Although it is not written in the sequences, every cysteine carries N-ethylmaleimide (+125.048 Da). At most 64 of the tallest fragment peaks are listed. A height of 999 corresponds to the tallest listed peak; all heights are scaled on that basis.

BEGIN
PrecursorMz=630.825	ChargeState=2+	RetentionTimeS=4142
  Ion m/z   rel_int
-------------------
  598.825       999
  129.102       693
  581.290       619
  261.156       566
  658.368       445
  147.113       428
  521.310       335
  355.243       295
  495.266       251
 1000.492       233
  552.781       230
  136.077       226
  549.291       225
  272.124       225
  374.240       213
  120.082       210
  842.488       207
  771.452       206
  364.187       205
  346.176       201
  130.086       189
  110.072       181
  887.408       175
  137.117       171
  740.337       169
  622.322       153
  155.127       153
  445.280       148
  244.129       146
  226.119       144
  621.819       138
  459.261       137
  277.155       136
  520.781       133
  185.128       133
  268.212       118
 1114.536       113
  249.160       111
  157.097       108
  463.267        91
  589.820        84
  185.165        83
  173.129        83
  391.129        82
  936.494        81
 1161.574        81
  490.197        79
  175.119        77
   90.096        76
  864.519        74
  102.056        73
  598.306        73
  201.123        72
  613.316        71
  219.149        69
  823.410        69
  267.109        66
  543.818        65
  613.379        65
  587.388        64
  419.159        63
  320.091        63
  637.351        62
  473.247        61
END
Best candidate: VGDM(ox)ALHFLNK (prob. 0.99)
Formula: C56H89N15O16S | Theoretical neutral mass: 1259.6332 Da | Bonds covered: 10 of 10 | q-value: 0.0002 | Source protein: T-complex protein 1 subunit theta (CCT8, Q7K3J0) | Location: 297-307 | Residues the ladder does not order: none
Peak labels: 110.072 Imm-H, 120.082 Imm-F, 129.102 a2, 130.086 y1-NH3, 147.113 y1, 157.097 b2, 185.128 int(AL), 244.129 a3, 261.156 y2, 272.124 b3, 320.091 int(GDM(ox)), 374.240 y3, 391.129 int(GDM(ox)A), 419.159 b4, 463.267 y8-CH4SO 2+, 490.197 b5, 495.266 y8 2+, 520.781 y9-CH4SO 2+, 521.310 y4, 549.291 y10-CH4SO 2+, 552.781 y9 2+, 581.290 y10 2+, 598.825 precursor-CH4SO 2+, 621.819 precursor-H2O 2+, 622.322 precursor-H2O 2+ isotope, 658.368 y5, 740.337 b7, 771.452 y6, 823.410 b8-CH4SO, 842.488 y7, 887.408 b8, 936.494 b9-CH4SO, 1000.492 b9, 1114.536 b10, 1161.574 y10

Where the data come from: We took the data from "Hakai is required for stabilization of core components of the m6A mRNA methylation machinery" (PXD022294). The sample comes from Drosophila melanogaster. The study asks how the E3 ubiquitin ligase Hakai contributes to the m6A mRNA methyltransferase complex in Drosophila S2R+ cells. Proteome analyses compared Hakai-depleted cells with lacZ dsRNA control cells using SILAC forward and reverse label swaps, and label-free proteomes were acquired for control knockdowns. S2R+ cells depleted by dsRNA over 6 days, MG132 for 6 h before RIPA lysis; SILAC heavy/light lysates mixed 1:1, in-gel trypsin digestion, C18 StageTips; LC-MS/MS on Q Exactive Plus, MaxQuant quantification. Recorded for this sample: strain: S2R+; material: cells; silac mix: Hakai knockdown (heavy) vs lacZ control knockdown (light), forward. The digesting enzyme was trypsin. The fragmentation method was HCD, and the measurements were made on Q Exactive Plus.